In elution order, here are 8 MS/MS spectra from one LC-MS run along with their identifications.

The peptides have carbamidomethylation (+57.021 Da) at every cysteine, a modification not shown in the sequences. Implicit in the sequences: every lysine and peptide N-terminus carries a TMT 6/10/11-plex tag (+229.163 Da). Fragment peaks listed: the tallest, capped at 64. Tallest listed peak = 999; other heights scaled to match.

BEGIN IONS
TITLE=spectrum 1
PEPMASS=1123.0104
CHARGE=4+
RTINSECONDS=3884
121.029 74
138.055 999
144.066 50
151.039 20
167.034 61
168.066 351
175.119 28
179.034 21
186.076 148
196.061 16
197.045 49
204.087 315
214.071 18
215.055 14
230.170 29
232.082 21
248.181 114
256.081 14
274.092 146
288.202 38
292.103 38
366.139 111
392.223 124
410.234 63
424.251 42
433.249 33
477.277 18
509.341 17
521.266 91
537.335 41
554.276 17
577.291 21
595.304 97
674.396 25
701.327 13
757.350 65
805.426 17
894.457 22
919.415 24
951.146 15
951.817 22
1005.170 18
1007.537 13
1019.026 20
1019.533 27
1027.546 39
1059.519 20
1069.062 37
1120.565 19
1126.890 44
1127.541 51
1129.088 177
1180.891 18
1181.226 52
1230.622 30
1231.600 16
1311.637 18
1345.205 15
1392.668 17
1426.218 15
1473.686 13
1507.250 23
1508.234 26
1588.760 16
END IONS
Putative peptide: GHLHMQNITFQTEIR plus an N-glycan near 2434 Da; its composition is open, taking the precursor as the M+1 isotope peak (90%)
Matched peaks:
- 138.055: oxonium HexNAc fragment
- 144.066: oxonium HexNAc fragment
- 168.066: oxonium HexNAc-2H2O
- 175.119: y1
- 186.076: oxonium HexNAc-H2O
- 204.087: oxonium HexNAc
- 230.170: whole tag
- 274.092: oxonium NeuAc-H2O
- 288.202: y2
- 292.103: oxonium NeuAc
- 366.139: oxonium HexHexNAc
- 424.251: b2
- 509.341: a3
- 537.335: b3
- 674.396: b4
- 805.426: b5
- 894.457: y7
- 1007.537: y8
- 1027.546: Y0²⁺
- 1129.088: Y1²⁺
- 1230.622: Y2²⁺
- 1311.637: Y3²⁺
- 1392.668: Y4²⁺
- 1473.686: Y5²⁺

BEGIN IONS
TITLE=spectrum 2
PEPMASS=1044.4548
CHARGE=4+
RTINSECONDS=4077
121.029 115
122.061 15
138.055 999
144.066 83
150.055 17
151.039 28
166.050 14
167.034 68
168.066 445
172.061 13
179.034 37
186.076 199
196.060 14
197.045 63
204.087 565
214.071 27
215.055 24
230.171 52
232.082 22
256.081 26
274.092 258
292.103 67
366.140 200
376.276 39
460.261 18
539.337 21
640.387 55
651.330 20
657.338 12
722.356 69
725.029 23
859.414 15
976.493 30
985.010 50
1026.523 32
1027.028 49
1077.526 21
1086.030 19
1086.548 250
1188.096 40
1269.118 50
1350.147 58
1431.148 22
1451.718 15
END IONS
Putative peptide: TEFDHNEN(+2204.77)ITYK isolated at M+1 (90%)
Chemical formula: C166[13C]8H271N25[15N]2O89
Organism: Felis catus
Stretches of unproven order: T1-E2, F3-D4, N6-I9
Matched peaks:
- 138.055: oxonium HexNAc fragment
- 144.066: oxonium HexNAc fragment
- 168.066: oxonium HexNAc-2H2O
- 186.076: oxonium HexNAc-H2O
- 204.087: oxonium HexNAc
- 230.171: whole tag
- 274.092: oxonium NeuAc-H2O
- 292.103: oxonium NeuAc
- 366.140: oxonium HexHexNAc
- 376.276: y1
- 460.261: b2
- 539.337: y2
- 640.387: y3
- 722.356: b4
- 859.414: b5
- 985.010: Y0²⁺
- 1086.548: Y1²⁺
- 1188.096: Y2²⁺
- 1269.118: Y3²⁺
- 1350.147: Y4²⁺

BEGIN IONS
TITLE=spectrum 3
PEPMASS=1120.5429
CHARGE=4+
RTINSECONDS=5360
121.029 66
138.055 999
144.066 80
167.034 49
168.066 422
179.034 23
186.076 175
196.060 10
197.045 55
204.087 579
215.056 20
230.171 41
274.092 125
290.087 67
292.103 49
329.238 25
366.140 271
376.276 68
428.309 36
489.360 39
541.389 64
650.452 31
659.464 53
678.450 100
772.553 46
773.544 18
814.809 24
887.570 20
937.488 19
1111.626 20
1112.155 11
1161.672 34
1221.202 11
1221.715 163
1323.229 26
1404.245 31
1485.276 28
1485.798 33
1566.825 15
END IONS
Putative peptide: VVLHPNYSNVDIGLIK, glycosylated (about 2239 Da of glycan, composition uncertain), taking the precursor as the M+1 isotope peak (90%)
Matched peaks:
- 138.055: oxonium HexNAc fragment
- 144.066: oxonium HexNAc fragment
- 168.066: oxonium HexNAc-2H2O
- 186.076: oxonium HexNAc-H2O
- 204.087: oxonium HexNAc
- 230.171: whole tag
- 329.238: b1
- 366.140: oxonium HexHexNAc
- 376.276: y1
- 428.309: b2
- 489.360: y2
- 541.389: b3
- 650.452: a4
- 659.464: y4
- 678.450: b4
- 772.553: y5
- 814.809: Y1³⁺
- 887.570: y6
- 1221.715: Y1²⁺
- 1323.229: Y2²⁺

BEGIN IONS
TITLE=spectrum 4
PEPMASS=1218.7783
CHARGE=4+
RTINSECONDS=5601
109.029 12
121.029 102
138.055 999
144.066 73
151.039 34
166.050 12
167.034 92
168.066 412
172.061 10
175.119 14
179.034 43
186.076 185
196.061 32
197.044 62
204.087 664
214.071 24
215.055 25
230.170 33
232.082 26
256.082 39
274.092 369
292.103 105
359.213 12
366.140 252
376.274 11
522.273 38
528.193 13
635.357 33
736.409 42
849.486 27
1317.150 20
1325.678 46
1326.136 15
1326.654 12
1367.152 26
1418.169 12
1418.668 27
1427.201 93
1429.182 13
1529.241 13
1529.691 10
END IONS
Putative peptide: EYLTIGNQCVYNSSYLNVQR with an N-glycan of about 2222 Da, composition not settled (90%)
Matched peaks:
- 138.055: oxonium HexNAc fragment
- 144.066: oxonium HexNAc fragment
- 168.066: oxonium HexNAc-2H2O
- 175.119: y1
- 186.076: oxonium HexNAc-H2O
- 204.087: oxonium HexNAc
- 230.170: whole tag
- 274.092: oxonium NeuAc-H2O
- 292.103: oxonium NeuAc
- 359.213: b1
- 366.140: oxonium HexHexNAc
- 522.273: b2
- 528.193: oxonium Hex2HexNAc
- 635.357: b3
- 736.409: b4
- 849.486: b5
- 1325.678: Y0²⁺
- 1427.201: Y1²⁺

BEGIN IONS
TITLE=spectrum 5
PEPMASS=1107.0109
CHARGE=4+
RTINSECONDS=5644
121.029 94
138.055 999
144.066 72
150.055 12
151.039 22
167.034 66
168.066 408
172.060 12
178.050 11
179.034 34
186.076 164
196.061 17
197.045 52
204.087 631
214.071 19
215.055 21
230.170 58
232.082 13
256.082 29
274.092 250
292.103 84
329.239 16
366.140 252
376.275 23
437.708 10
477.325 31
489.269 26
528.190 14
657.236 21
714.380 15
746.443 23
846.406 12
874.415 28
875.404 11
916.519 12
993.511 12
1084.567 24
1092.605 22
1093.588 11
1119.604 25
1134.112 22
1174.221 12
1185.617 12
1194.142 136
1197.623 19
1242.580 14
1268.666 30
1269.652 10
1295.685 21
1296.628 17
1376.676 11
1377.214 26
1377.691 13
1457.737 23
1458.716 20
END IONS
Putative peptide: VCPQCPLLAPLNDTK plus an N-glycan near 2239 Da; its composition is open, taking the precursor as the M+2 isotope peak (90%)
Matched peaks:
- 138.055: oxonium HexNAc fragment
- 144.066: oxonium HexNAc fragment
- 168.066: oxonium HexNAc-2H2O
- 186.076: oxonium HexNAc-H2O
- 204.087: oxonium HexNAc
- 230.170: whole tag
- 329.239: b1
- 366.140: oxonium HexHexNAc
- 376.275: y1
- 477.325: y2
- 489.269: b2
- 528.190: oxonium Hex2HexNAc
- 714.380: b4
- 874.415: b5
- 916.519: y6
- 1084.567: b7
- 1092.605: Y0²⁺
- 1194.142: Y1²⁺
- 1197.623: b8
- 1268.666: b9
- 1295.685: Y2²⁺
- 1457.737: Y4²⁺

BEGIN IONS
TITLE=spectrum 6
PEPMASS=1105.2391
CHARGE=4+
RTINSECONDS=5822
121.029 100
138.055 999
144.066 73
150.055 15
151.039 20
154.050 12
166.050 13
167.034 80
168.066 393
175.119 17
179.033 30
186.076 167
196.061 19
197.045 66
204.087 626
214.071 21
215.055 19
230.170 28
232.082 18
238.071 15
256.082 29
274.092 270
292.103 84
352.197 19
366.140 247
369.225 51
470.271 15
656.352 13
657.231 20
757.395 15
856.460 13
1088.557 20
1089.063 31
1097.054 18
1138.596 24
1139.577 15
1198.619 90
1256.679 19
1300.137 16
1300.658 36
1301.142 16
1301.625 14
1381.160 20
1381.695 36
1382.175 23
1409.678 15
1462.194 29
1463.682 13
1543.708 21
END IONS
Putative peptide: FTNETDSTVIVTWTPPR with an N-glycan of about 2223 Da, composition not settled, taking the precursor as the M+2 isotope peak (90%)
Matched peaks:
- 138.055: oxonium HexNAc fragment
- 144.066: oxonium HexNAc fragment
- 168.066: oxonium HexNAc-2H2O
- 175.119: y1
- 186.076: oxonium HexNAc-H2O
- 204.087: oxonium HexNAc
- 230.170: whole tag
- 352.197: y3-NH3
- 366.140: oxonium HexHexNAc
- 369.225: y3
- 470.271: y4
- 656.352: y5
- 757.395: y6
- 856.460: y7
- 1097.054: Y0²⁺
- 1198.619: Y1²⁺
- 1256.679: y11
- 1300.137: Y2²⁺
- 1381.160: Y3²⁺
- 1462.194: Y4²⁺

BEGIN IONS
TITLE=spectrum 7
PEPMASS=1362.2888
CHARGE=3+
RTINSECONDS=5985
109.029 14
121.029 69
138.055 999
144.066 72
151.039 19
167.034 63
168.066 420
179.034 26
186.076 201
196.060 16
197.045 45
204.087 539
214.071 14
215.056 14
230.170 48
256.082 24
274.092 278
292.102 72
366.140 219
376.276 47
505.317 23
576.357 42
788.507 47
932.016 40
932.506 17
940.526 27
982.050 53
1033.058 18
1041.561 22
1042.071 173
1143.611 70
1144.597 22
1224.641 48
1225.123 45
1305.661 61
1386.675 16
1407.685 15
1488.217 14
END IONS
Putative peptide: GN(+2204.77)QSLFTDLVAEK (90%)
Chemical formula: C162[13C]8H276N24[15N]2O87
Mass error: +6.5 ppm
Organism: Felis catus
Stretches of unproven order: G1-D8, L9-V10
Matched peaks:
- 138.055: oxonium HexNAc fragment
- 144.066: oxonium HexNAc fragment
- 168.066: oxonium HexNAc-2H2O
- 186.076: oxonium HexNAc-H2O
- 204.087: oxonium HexNAc
- 230.170: whole tag
- 274.092: oxonium NeuAc-H2O
- 292.102: oxonium NeuAc
- 366.140: oxonium HexHexNAc
- 376.276: y1
- 505.317: y2
- 576.357: y3
- 788.507: y5
- 940.526: Y0²⁺
- 1042.071: Y1²⁺
- 1143.611: Y2²⁺
- 1224.641: Y3²⁺
- 1305.661: Y4²⁺
- 1386.675: Y5²⁺

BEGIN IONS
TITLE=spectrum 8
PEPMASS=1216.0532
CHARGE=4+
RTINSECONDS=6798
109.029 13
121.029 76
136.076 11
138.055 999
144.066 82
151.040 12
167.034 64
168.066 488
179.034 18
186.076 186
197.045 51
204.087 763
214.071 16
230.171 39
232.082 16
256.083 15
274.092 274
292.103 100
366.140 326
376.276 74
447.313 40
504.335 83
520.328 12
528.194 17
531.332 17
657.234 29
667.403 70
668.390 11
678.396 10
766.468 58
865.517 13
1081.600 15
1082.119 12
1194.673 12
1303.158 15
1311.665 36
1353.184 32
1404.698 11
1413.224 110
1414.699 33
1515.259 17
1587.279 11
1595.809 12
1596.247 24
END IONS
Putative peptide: SITFNETYQDISEVVYGAK with an N-glycan of about 2239 Da, composition not settled (90%)
Matched peaks:
- 136.076: Imm-Y
- 138.055: oxonium HexNAc fragment
- 144.066: oxonium HexNAc fragment
- 168.066: oxonium HexNAc-2H2O
- 186.076: oxonium HexNAc-H2O
- 204.087: oxonium HexNAc
- 230.171: whole tag
- 366.140: oxonium HexHexNAc
- 376.276: y1
- 447.313: y2
- 504.335: y3
- 528.194: oxonium Hex2HexNAc
- 531.332: b3
- 667.403: y4
- 678.396: b4
- 766.468: y5
- 1081.600: y8
- 1194.673: y9
- 1311.665: Y0²⁺
- 1413.224: Y1²⁺
- 1595.809: Y3²⁺

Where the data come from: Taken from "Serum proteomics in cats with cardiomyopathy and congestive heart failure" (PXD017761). In terms of species, the sample is from Felis catus. The study looks for serum protein biomarkers of feline primary cardiomyopathy with congestive heart failure. Serum from cats with cardiomyopathy and congestive heart failure, cats with asymptomatic cardiomyopathy and healthy cats was compared by TMT-based quantitative proteomics. Each run is a TMT sixplex pool of five samples plus a pooled internal standard. The digestion used trypsin. Source instrument: Q Exactive.